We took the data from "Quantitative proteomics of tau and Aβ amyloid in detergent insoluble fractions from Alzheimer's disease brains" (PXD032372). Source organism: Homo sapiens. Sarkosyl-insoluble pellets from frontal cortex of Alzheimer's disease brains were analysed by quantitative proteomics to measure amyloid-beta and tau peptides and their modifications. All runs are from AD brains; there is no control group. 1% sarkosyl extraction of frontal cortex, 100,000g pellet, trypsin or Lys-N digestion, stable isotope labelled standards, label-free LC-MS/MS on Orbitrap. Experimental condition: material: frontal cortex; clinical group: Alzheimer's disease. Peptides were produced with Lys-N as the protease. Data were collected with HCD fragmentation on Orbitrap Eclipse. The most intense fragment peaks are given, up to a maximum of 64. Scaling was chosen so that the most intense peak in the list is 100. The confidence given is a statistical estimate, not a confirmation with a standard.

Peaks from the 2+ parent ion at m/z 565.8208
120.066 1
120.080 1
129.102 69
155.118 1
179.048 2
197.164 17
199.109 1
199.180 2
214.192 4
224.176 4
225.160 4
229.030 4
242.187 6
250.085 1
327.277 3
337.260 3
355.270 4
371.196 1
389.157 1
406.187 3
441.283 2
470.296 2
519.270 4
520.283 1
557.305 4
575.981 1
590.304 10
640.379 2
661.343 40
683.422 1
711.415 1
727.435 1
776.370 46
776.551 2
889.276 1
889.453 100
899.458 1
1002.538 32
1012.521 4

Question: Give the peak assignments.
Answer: y1 at 179.05 | a2 at 214.19 | b2-H2O at 224.18 | b2-NH3 at 225.16 | b2 at 242.19 | y2 at 250.09 | a3 at 327.28 | b3-H2O at 337.26 | b3 at 355.27 | y3-NH3 at 389.16 | y3 at 406.19 | b8++ at 441.28 | b4 at 470.30 | y4 at 519.27 | parent-NH3++ at 557.31 | y5 at 590.30 | y6 at 661.34 | y7 at 776.37 | y8 at 889.45 | y9 at 1002.54

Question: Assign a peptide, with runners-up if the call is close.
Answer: KIIDAALRAC[+57.0215], 99%